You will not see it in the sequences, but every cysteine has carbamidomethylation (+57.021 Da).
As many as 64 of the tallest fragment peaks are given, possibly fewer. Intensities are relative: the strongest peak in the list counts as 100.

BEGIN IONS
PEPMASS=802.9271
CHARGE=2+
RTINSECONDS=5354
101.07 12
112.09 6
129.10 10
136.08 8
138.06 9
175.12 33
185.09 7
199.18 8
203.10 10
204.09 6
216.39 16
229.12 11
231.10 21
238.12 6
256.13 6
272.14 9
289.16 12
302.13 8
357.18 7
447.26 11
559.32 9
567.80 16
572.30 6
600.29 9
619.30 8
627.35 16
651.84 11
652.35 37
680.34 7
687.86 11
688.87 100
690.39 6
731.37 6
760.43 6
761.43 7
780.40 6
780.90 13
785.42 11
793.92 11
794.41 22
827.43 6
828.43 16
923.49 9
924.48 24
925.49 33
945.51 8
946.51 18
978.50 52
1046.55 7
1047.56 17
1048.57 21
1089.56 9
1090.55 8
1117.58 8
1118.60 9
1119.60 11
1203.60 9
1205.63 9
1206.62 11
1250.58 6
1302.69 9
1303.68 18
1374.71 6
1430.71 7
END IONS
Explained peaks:
mz,ion
175.12,y1+ +R
289.16,y2+ +N
780.40,y6+
978.50,y8+ +PT
567.80,y9++ +R
688.87,y11++ +IE
229.12,b2+ +LD
627.35,b5+ +IER
1089.56,b9+
1203.60,b10+ +N
272.14,y2-NH3+
1117.58,y9-NH3+
793.92,precursor-H2O++
794.41,precursor-NH3++
112.09,imm(R-NH3)
136.08,imm(Y)
1118.60,y9-NH3+ M+1
1119.60,y9-NH3+ M+2
Plausible peptides: {"LDIERPTYTNLNR": "very strong, 99%"}
Modifications: none
Molecular formula: C69H113N21O23
Calculated mass: 1603.8318 Da
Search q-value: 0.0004
Observed mass: 1603.840 Da
Cleavage: one end was not made by the enzyme

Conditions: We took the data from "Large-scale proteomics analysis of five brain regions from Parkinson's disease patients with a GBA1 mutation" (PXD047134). Sample from Homo sapiens. Conditions of this sample: material: brain tissue; clinical group: idiopathic Parkinson's disease. The sample was digested using trypsin. Spectra were acquired by HCD fragmentation; the instrument was Q Exactive HF.